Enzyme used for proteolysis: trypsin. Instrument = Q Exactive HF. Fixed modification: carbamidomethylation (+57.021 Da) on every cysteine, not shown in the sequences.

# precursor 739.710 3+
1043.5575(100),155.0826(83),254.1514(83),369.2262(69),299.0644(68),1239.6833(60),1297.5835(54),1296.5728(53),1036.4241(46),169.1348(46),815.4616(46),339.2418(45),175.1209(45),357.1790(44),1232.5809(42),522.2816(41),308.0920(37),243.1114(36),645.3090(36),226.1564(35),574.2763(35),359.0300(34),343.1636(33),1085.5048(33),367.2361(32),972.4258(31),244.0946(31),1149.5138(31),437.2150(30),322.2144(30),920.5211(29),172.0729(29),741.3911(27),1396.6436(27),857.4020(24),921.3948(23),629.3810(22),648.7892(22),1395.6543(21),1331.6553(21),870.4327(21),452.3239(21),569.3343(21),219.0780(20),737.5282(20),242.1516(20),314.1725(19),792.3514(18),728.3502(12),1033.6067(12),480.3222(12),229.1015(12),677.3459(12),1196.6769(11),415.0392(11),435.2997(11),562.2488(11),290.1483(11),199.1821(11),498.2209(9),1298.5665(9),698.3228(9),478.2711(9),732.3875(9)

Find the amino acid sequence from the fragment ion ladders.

Taking the precursor at m/z 739.710 with its charge of 3+, we get a neutral mass of 2216.108 Da.

y series from the C-terminal end, starting value H2O + H+ (19.018):
y1 175.1209: +156.1031 = R
y2 290.1483: +115.0274 = D
y3 437.2150: +147.0667 = F
y4 574.2763: +137.0613 = H
y5 645.3090: +71.0327 = A
y6 792.3514: +147.0424 = M(+15.99)
y7 921.3948: +129.0434 = E
y8 1036.4241: +115.0293 = D
y9 1149.5138: +113.0897 = L/I
y10 1296.5728: +147.0590 = F
y11 1395.6543: +99.0815 = V
Gap between the last y ion and the whole peptide (MH+): 821.46 = an open gap

Reading from the N-terminal end, the b series starts at a proton (1.007):
b2 155.0826: +154.0753 = a gap (could be G + P, in either order)
b3 254.1514: +99.0688 = V
b4 367.2361: +113.0847 = L/I
b5 480.3222: +113.0861 = L/I

Across the two ladders, b 480.3222 to the complement of y 1395.6543: 342.15 = an open gap

Sequence with mass gaps: <154.0753>VLL<342.15>VFLDEM[Oxidation]AHFDR. L = Leu or Ile.

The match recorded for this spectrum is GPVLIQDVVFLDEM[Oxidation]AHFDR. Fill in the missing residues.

Gap 154.0753 -> GP (154.074)
Gap 342.15 -> QDV (342.154)
Total: 2216.094 Da calculated, 2216.108 Da from the precursor.

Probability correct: 99%
Ions assigned: 155.0826 [b2]; 175.1209 [y1]; 226.1564 [a3]; 254.1514 [b3]; 290.1483 [y2]; 314.1725 [int. DVV]; 339.2418 [a4]; 343.1636 [int. QDV]; 357.1790 [int. IQD]; 367.2361 [b4]; 437.2150 [y3]; 452.3239 [a5]; 480.3222 [b5]; 574.2763 [y4]; 645.3090 [y5]; 648.7892 [y10²⁺]; 698.3228 [y11²⁺]; 728.3502 [y6-CH4SO]; 792.3514 [y6]; 857.4020 [y7-CH4SO]; 921.3948 [y7]; 972.4258 [y8-CH4SO]; 1036.4241 [y8]; 1085.5048 [y9-CH4SO]; 1149.5138 [y9]; 1232.5809 [y10-CH4SO]; 1296.5728 [y10]; 1297.5835 [y10 iso1]; 1331.6553 [y11-CH4SO]; 1395.6543 [y11]